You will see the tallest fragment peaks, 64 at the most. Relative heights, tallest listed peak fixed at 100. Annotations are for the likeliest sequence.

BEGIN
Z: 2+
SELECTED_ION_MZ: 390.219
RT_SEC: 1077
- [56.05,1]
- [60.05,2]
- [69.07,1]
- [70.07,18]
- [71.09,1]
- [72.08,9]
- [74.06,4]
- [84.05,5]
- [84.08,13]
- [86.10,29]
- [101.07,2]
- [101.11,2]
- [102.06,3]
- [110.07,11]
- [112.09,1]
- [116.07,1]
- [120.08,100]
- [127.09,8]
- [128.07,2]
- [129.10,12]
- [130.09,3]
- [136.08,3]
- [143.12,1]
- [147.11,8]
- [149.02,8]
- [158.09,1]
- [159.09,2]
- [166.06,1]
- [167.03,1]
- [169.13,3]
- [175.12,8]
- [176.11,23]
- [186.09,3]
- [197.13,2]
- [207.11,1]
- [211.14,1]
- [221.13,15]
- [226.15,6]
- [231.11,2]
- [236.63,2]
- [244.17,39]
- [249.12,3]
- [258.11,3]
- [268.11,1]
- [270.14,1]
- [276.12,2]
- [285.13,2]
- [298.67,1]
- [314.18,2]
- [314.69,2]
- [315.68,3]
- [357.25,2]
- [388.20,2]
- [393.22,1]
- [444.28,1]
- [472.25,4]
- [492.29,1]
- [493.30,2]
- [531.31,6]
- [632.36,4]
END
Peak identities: [(147.11, "y1+ +K"), (244.17, "y2+ +P"), (357.25, "y3+ +L"), (444.28, "y4+ +S"), (531.31, "y5+ +S"), (632.36, "y6+ +T"), (249.12, "b2+ +FT"), (129.10, "y1-H2O+"), (130.09, "y1-NH3+"), (226.15, "y2-H2O+"), (231.11, "b2-H2O+"), (221.13, "a2+"), (211.14, "internal LP"), (258.11, "internal TSS-H2O"), (276.12, "internal TSS"), (60.05, "immonium S"), (70.07, "immonium P"), (74.06, "immonium T"), (84.08, "immonium K-NH3"), (86.10, "immonium L/I"), (101.11, "immonium K"), (120.08, "immonium F")]
Peptide call: FTSSLPK, almost certain, 99%
Formula: C36H58N8O11 | Intensity explained: 69% | Backbone bonds with an ion: 6 of 6 | Protein match: Origin recognition complex subunit 3 (ORC3, Q9UBD5) | Residues: 422-428 | Taxon: Homo sapiens | Neutral mass: 778.423 Da | Order taken from the database: none

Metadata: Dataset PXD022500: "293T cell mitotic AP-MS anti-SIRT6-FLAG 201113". Sample species: Homo sapiens. Proteins were proteolysed with trypsin. Peptides were fragmented with HCD and the spectra were recorded on Q Exactive HF.